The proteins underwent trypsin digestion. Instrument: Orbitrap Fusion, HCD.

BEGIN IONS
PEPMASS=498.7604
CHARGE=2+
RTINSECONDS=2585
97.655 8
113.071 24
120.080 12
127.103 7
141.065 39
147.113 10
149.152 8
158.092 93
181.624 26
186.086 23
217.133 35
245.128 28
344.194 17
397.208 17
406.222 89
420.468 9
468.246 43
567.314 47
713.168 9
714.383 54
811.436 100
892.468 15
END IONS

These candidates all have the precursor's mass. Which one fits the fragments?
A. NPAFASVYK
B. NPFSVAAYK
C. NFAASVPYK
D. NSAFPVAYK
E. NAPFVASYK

Candidate E. b and y ions matched in the spectrum: 3 for A, 1 for B, 1 for C, 1 for D and 8 for E.

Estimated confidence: almost certain, 99%
Annotated peaks: 120.080 imm F | 147.113 y1+ | 158.092 a2+ | 186.086 b2+ | 217.133 internal PF-CO | 245.128 internal PF | 344.194 internal PFV | 397.208 y3+ | 406.222 y7++ | 468.246 y4+ | 567.314 y5+ | 714.383 y6+ | 811.436 y7+